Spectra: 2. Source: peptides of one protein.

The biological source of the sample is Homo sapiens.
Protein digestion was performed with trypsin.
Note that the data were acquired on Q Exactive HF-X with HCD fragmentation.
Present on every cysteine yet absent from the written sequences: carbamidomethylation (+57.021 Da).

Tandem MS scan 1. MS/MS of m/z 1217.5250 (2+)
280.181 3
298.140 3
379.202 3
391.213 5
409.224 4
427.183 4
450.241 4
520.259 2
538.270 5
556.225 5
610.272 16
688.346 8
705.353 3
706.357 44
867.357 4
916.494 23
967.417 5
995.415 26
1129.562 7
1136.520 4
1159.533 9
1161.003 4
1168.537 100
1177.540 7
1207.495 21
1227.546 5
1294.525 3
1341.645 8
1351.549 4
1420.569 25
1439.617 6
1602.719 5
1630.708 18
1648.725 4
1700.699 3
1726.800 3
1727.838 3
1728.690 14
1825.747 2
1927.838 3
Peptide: R[Label:13C(6)]SEACPCQPDSGS[Phospho]PLPAEEEK[Label:2H(4)]
Chance of being right: 0.99
Matched peaks: y2 (280.181), y3 (409.224), y4 (538.270), y6 (706.357), y8 (916.494), y11 (1227.546), y13 (1439.617), b3 (379.202), b4 (450.241), b5 (610.272), b7 (867.357), b8 (995.415), b10 (1207.495), b11 (1294.525), b12 (1351.549), b15 (1728.690), b16 (1825.747), y3-18 (391.213), y4-18 (520.259), y6-18 (688.346), y11-98 (1129.562), y13-98 (1341.645), y16-98 (1726.800), b13-98 (1420.569), b15-98 (1630.708), b18-98 (1927.838), a8 (967.417), a15 (1700.699), parent-98^2 (1168.537), internal PAE (298.140), internal PAEE (427.183), internal PAEEE (556.225)

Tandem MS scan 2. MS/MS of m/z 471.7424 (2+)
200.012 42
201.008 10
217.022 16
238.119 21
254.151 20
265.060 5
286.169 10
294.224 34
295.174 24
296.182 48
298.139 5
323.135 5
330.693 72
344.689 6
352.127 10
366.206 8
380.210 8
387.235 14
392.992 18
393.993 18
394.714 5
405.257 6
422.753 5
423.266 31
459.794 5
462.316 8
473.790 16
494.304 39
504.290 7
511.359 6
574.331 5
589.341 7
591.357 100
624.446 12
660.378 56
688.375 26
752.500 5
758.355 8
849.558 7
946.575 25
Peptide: ALS[Phospho]PAELR[Label:13C(6)]
Chance of being right: 0.99
Matched peaks: y2 (294.224), y3 (423.266), y4 (494.304), y5 (591.357), y5^2 (296.182), y6 (758.355), b3 (352.127), y3-18 (405.257), y5-17 (574.331), y6-98 (660.378), y6-98^2 (330.693), y7-98^2 (387.235), b3-98 (254.151), parent-98^2 (422.753), internal S[Phospho]P (265.060), internal PAE (298.139)

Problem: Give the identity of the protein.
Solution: Protein scribble homolog (SCRIB, Q14160).